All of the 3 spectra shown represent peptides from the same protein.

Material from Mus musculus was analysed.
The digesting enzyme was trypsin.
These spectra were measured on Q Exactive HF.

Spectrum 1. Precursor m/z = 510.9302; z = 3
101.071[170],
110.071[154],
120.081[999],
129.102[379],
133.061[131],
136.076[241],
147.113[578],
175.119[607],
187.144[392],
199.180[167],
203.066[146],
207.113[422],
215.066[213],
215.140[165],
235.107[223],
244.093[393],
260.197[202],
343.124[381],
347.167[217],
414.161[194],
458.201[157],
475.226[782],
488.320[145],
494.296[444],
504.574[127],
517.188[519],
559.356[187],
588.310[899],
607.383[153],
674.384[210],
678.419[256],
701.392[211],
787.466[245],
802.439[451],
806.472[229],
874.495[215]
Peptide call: DSDQALVTLLQGDR, confident, 99%
Peak labels: 101.071 is imm(Q), 175.119 is y1, 203.066 is b2, 347.167 is y3, 458.201 is y4-NH3, 475.226 is y4, 517.188 is b5, 588.310 is y5, 701.392 is y6, 802.439 is y7
Looks chimeric with: FSLDALSLR (2+), giving 235.107 is b2, 488.320 is y4, 559.356 is y5, 674.384 is y6, 787.466 is y7, 874.495 is y8

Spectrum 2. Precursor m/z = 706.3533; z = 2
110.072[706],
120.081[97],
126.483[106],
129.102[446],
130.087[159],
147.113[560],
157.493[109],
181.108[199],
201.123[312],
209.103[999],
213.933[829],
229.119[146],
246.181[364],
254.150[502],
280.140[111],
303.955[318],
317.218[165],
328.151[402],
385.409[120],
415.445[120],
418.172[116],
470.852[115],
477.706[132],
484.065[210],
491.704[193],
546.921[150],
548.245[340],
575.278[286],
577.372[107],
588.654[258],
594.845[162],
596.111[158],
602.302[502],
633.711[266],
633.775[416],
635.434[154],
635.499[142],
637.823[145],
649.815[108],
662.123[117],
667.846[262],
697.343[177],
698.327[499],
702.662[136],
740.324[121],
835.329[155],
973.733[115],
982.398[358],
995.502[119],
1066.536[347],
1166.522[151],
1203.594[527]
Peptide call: HAHADSTDFLAVK, confident, 99%
Peak labels: 110.072 is imm(H), 120.081 is imm(F), 129.102 is y1-H2O, 130.087 is y1-NH3, 147.113 is y1, 181.108 is a2, 209.103 is b2, 246.181 is y2, 280.140 is int AHA, 317.218 is y3, 328.151 is b3-H2O, 418.172 is b8(2+), 491.704 is b9(2+), 548.245 is b10(2+), 577.372 is y5, 602.302 is y11(2+), 637.823 is y12(2+), 697.343 is precursor-H2O(2+), 835.329 is b8, 982.398 is b9, 995.502 is y9, 1066.536 is y10, 1166.522 is b11, 1203.594 is y11

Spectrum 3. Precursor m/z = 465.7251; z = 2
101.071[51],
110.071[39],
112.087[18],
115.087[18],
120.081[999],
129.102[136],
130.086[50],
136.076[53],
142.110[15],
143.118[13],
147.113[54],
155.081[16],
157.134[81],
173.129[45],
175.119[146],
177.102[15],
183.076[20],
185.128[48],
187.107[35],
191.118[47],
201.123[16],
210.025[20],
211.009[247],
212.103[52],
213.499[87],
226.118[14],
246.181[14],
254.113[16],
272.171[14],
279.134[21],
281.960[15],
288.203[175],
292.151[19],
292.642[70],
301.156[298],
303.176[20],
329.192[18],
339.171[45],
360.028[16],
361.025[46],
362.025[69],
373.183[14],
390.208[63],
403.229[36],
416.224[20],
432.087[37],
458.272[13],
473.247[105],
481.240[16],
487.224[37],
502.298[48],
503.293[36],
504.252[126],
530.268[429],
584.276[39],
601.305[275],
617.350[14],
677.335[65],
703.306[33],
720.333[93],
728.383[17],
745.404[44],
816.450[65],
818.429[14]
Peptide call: (pyro)-QAAFGGSGPR, confident, 99%
Peak labels: 101.071 is imm(Q), 112.087 is imm(R-NH3), 120.081 is imm(F), 155.081 is a2, 175.119 is y1, 183.076 is b2, 226.118 is a3, 254.113 is b3, 272.171 is y2, 329.192 is y3, 339.171 is y7(2+), 416.224 is y4, 473.247 is y5, 530.268 is y6, 677.335 is y7

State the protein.
ATP-dependent DNA helicase Q4 (Recql4, Q75NR7).

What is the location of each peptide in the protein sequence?
QAAFGGSGPR (379-388), DSDQALVTLLQGDR (705-718), HAHADSTDFLAVK (853-865).

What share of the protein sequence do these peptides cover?
They cover 37 of 1216 residues (3%).